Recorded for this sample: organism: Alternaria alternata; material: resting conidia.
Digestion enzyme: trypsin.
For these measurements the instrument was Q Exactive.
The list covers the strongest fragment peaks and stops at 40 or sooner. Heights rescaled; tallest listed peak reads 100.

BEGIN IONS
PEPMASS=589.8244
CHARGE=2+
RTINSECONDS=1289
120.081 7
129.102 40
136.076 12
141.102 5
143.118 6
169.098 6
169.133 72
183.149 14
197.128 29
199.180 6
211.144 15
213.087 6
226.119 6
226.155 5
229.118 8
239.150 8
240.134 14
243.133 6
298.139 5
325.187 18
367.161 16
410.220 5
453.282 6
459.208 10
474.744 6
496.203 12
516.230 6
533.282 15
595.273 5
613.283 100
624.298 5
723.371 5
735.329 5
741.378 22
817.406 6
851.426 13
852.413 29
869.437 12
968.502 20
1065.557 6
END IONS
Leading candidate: IPVQKPGPDEV [confident]
Calculated monoisotopic mass: 1177.6343 Da
Share of listed intensity explained: 75%
Neutral mass: 1177.634 Da
Termini: one end was not made by the enzyme
Peak identities: 613.28: y6, 169.13: internal-PV-CO, 197.13: internal-PV, 852.41: y8-NH3, 741.38: y7, 968.50: y9, 325.19: internal-PVQ, 367.16: internal-PGPD, 211.14: b2, 533.28: y10++, 183.15: a2, 851.43: y8-H2O, 496.20: internal-PGPDE, 869.44: y8, 459.21: y4, 229.12: y2-H2O, 213.09: internal-PD, 1065.56: y10, 453.28: internal-PVQK, 516.23: y5, 723.37: y7-H2O, 226.16: internal-KP, 595.27: y6-H2O